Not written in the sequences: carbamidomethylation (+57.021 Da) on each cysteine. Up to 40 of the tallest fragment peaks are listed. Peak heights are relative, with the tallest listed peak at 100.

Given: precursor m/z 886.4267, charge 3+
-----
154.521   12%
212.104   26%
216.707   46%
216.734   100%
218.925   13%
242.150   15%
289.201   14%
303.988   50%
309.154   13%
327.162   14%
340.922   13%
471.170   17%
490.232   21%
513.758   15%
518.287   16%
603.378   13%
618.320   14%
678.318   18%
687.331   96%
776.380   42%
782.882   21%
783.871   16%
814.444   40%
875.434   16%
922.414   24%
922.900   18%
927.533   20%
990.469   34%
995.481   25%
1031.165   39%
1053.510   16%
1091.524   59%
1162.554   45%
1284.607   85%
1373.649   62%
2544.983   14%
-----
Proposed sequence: PTQYKPVPDEEPNATDVEETLER, 0.99
Modified residues: none
Error: +3.0 ppm
Backbone bonds with an ion: 12 of 22
Taxon: Bos taurus
Precursor neutral mass: 2656.258 Da
Residues whose order the peaks leave open: P1-Q3, P6-V7, P8-D9, P12-N13, T20-R23
Assignments: 518.287 = y4, 776.380 = y6, 875.434 = y7, 990.469 = y8, 1091.524 = y9, 1162.554 = y10, 1373.649 = y12, 687.331 = y12^2+, 922.414 = y16^2+, 327.162 = b3, 490.232 = b4, 618.320 = b5, 814.444 = b7, 513.758 = b9^2+, 1284.607 = b11, 783.871 = b14^2+, 678.318 = y12-18^2+, 309.154 = b3-18, 212.104 = PN internal, 471.170 = PDEE internal

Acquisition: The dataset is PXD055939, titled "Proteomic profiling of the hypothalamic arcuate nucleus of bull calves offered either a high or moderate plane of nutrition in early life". Species: Bos taurus. Recorded for this sample: material: hypothalamic arcuate nucleus. The enzyme used for digestion was trypsin. Measured on Q Exactive HF (HCD).